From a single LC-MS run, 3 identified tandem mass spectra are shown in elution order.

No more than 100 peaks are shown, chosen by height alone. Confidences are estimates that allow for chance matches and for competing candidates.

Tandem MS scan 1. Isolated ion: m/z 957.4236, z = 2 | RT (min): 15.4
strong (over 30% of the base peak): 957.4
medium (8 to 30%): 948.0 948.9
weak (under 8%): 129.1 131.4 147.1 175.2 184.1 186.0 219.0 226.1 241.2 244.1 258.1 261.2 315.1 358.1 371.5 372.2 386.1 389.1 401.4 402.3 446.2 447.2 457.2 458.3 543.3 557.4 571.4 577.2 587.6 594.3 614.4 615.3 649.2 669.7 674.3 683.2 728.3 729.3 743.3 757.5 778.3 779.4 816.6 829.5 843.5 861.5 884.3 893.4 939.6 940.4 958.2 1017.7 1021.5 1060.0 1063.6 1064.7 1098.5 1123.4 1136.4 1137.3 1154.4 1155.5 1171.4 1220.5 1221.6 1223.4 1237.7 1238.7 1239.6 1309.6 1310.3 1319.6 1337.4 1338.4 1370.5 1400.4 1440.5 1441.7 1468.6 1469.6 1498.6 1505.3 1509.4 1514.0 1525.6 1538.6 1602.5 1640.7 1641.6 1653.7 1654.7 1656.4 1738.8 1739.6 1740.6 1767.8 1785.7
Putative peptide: TRGAAGTQYDDSNMGQNK (very strong, 99%)
Formula: C75H120N26O31S; Bond coverage: 15 of 17; Residues the ladder does not order: T1-R2, Y9-D10
Ions assigned: 129.1 y1-18, 147.1 y1, 241.2 b2-17, 244.1 y2-17, 258.1 b2, 261.2 y2, 315.1 b3, 358.1 a4, 372.2 y3-17, 386.1 b4, 389.1 y3, 446.2 y4, 447.2 y4 isotope, 457.2 b5, 577.2 y5, 615.3 b7, 674.3 y6-17, 743.3 b8, 778.3 y7, 779.4 y7 isotope, 884.3 b17^2+, 893.4 y8, 948.0 precursor-18^2+, 1021.5 b10, 1136.4 b11, 1137.3 b11 isotope, 1154.4 y10-17, 1171.4 y10, 1223.4 b12, 1309.6 a13, 1319.6 b13-18, 1337.4 b13, 1338.4 b13 isotope, 1400.4 y12, 1440.5 y13-17, 1468.6 b14, 1469.6 b14 isotope, 1525.6 b15, 1653.7 b16, 1654.7 b16 isotope, 1767.8 b17

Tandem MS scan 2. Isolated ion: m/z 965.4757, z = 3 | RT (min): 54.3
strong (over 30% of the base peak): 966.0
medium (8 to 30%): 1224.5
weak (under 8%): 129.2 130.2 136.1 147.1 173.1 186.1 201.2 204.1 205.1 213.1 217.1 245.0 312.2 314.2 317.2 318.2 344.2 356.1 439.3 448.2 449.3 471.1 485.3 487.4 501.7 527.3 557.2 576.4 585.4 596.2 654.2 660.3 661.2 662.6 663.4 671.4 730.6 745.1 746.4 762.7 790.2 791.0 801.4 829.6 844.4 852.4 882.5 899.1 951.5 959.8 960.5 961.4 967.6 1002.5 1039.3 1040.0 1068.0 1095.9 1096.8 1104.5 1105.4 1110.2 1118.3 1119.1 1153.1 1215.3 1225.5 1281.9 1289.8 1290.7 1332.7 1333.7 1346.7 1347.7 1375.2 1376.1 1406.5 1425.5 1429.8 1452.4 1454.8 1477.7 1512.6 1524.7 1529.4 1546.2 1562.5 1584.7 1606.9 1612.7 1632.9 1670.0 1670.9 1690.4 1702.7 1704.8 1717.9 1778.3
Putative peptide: SIMELSGRTENNRVVNFEGTPDMIGK (very strong, 99%)
Formula: C121H200N36O42S2; Bond coverage: 11 of 25; Residues the ladder does not order: S1-I2, M3-T9, R13-E18, P21-D22
Ions assigned: 129.2 y1-18, 147.1 y1, 173.1 a2, 186.1 y2-18, 201.2 b2, 204.1 y2, 314.2 b3-18, 317.2 y3, 448.2 y4, 449.3 y4 isotope, 660.3 y6, 801.4 y8-17, 951.5 y17-18^2+, 959.8 precursor-18^3+, 960.5 y17^2+, 1039.3 b18^2+, 1068.0 b19^2+, 1104.5 b10, 1105.4 b10 isotope, 1118.3 b20^2+, 1215.3 b22-18^2+, 1224.5 b22^2+, 1289.8 b23^2+, 1332.7 b12, 1333.7 b12 isotope

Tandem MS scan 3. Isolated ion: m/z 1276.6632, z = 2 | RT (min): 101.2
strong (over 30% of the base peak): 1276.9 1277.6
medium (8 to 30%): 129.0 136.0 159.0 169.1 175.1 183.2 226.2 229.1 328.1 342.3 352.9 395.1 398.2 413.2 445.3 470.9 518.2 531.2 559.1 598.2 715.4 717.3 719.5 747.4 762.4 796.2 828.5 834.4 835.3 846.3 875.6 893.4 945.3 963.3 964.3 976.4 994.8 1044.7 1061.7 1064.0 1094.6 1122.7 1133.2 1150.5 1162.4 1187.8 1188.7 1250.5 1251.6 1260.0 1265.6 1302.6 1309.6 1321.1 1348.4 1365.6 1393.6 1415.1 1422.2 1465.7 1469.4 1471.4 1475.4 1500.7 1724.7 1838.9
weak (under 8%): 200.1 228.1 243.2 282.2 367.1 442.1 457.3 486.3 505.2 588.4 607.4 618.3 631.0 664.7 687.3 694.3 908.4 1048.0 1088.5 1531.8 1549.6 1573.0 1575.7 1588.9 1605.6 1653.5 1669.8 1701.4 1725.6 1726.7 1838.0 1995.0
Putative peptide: LDTTKGVLFLVDTWGGSPFNAASR (very strong, 99%)
Formula: C116H178N30O35; Bond coverage: 11 of 23; Residues the ladder does not order: L1-D2, K5-V7, F9-L10, T13-W14, G15-S17, P18-F19, N20-S23
Ions assigned: 159.0 Imm-W, 175.1 y1, 229.1 b2, 518.2 y5, 588.4 a6, 598.2 b6-18, 715.4 b7, 762.4 y7, 828.5 b8, 963.3 y10, 1061.7 y20^2+, 1088.5 b10, 1187.8 b11, 1188.7 b11 isotope, 1250.5 y12, 1251.6 y12 isotope, 1302.6 b12, 1365.6 y13, 1724.7 y16, 1725.6 y16 isotope, 1838.0 y17

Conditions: Proteins were digested with trypsin. The spectra come from Orbitrap Fusion, and fragmentation was by HCD. MS2 resolution: low (0.5 m/z tolerance).